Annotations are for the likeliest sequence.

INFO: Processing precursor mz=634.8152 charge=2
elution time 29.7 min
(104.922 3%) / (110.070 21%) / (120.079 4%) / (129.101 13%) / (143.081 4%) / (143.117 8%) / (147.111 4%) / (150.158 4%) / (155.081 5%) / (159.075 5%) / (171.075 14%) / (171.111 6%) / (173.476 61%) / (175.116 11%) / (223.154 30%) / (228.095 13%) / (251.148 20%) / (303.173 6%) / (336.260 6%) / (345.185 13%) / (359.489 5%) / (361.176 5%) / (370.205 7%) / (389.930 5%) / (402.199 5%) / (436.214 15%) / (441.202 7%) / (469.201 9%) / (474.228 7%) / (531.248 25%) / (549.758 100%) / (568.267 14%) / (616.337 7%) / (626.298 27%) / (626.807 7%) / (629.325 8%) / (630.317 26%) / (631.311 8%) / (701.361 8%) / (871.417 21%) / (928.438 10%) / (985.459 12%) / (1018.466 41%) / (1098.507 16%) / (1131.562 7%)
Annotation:
immonium H: 110.07
y1: 175.12
a2: 223.15
b2: 251.15
y2: 303.17
y8(2+): 474.23
y5: 616.34
p-17(2+): 626.30
y9: 1018.47
y10: 1131.56
Suggested sequence: HIAESDLAEQR - very strong, 99%
PTMs: none | Elemental formula: C52H85N17O20 | Bond coverage: 6 of 10 | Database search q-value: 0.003 | Measured neutral mass: 1267.616 Da | Residues whose order the peaks leave open: E4-D6, L7-E9

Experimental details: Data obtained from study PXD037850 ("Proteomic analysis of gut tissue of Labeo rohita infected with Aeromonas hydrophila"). The sample under study is from Labeo rohita. The sample: material: intestine tissue; treatment: vehicle (PBS injection); time: 48 hours post infection. The protease used was trypsin. These are HCD spectra acquired on Orbitrap Fusion.